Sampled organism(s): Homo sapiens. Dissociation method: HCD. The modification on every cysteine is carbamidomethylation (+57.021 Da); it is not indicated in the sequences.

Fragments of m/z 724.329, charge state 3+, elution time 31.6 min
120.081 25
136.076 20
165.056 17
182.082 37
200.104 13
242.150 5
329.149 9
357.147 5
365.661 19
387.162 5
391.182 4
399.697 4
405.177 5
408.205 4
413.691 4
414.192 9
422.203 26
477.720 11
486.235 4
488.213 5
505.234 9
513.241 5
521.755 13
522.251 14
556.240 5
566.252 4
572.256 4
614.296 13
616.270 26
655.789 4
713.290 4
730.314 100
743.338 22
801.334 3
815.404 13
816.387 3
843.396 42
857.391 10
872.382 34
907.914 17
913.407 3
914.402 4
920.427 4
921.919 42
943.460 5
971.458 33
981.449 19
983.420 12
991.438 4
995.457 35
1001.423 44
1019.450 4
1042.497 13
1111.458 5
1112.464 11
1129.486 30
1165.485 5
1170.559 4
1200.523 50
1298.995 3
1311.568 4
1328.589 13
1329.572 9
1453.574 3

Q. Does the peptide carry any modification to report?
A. Modifications to report: none.

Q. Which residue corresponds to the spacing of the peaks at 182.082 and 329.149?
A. They sit 147.067 apart, and that matches phenylalanine (F) (residue mass 147.068).

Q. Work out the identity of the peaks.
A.
ion	m/z
y1	182.08
y2	329.15
y4	614.30
y5	743.34
y6	872.38
y7	1001.42
y8	1129.49
y9	1200.52
y10	1328.59
b3	387.16
b4	488.21
b5	616.27
b6	730.31
b6²⁺	365.66
b7	843.40
b7²⁺	422.20
b8	971.46
b8²⁺	486.24
b9	1042.50
b9²⁺	521.76
b10	1170.56
b14²⁺	857.39
b15²⁺	921.92
b16²⁺	995.46
y7-H2O	983.42
y8-NH3	1112.46
y8-H2O²⁺	556.24
y10-NH3	1311.57
y10-H2O²⁺	655.79
b6-NH3	713.29
b6-NH3²⁺	357.15
b7-NH3²⁺	413.69
b8-NH3²⁺	477.72
b9-NH3²⁺	513.24
b15-NH3²⁺	913.41
a7	815.40
a8	943.46
int QA	200.10
int LQ	242.15
imm. F	120.08
imm. Y	136.08
b9²⁺ M+1	522.25

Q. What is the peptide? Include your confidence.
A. {"DRDTQNLQAQEEEREFY": "almost certain, 99%"}

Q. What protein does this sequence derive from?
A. Smad nuclear-interacting protein 1 (SNIP1, Q8TAD8), residues 166 to 182.

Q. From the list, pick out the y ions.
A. y1, y2, y4, y5, y6, y7, y8, y9 and y10.

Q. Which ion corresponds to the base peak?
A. Peak m/z 730.314 -> b6: the first 6 residues (DRDTQN), charge 1+.

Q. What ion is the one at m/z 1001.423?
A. That's y7 at m/z 1001.423, in other words the last 7 residues (EEEREFY), charge 1+.